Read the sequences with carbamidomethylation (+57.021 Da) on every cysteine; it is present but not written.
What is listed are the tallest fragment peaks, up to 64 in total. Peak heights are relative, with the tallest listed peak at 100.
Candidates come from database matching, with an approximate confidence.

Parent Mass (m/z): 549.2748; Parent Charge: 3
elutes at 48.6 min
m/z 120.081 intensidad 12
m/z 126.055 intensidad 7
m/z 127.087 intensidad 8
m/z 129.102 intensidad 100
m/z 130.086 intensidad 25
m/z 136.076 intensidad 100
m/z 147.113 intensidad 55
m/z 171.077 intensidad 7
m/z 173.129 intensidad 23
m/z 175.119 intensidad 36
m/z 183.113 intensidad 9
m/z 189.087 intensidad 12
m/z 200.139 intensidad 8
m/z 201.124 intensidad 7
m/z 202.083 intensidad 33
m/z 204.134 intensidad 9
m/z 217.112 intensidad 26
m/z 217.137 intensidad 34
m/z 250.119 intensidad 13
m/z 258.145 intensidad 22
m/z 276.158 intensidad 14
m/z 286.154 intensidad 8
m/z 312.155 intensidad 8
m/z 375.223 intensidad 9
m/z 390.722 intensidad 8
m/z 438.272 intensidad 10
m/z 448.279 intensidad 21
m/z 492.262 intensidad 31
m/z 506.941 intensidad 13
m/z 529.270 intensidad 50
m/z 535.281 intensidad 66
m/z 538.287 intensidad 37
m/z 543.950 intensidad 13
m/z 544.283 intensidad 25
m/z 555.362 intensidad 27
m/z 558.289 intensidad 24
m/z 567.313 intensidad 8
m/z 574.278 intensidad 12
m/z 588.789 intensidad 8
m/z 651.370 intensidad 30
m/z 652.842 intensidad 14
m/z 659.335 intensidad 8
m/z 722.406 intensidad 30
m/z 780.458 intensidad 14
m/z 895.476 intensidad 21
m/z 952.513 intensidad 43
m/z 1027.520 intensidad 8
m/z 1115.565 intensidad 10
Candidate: ESISNYGDGFKTSLK
ID confidence: strong
Modifications: none | Theoretical neutral mass: 1644.7995 Da | Backbone bonds with an ion: 6 of 14 | Source protein: MFS transporter (IGS65_006205, A0AAX1K0G0) | Measured neutral mass: 1644.803 Da
Peaks accounted for: 129.10: y1-H2O, 136.08: imm. Y, 147.11: y1, 952.51: y9, 130.09: y1-NH3, 558.29: y10++, 448.28: y4, 895.48: y8, 780.46: y7, 189.09: a2, 120.08: imm. F, 1115.57: y10, 312.16: b3-H2O
Probable second peptide in the scan: QVKVEVDQAIYVEK (3+), giving 375.22: y3, 538.29: y4, 651.37: y5, 722.41: y6

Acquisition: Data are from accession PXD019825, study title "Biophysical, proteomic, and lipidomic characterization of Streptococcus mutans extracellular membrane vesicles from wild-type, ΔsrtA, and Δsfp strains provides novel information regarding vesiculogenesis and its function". The sample was prepared from Streptococcus mutans serotype C. Enzymatic digestion was performed using trypsin. Run on Q Exactive HF.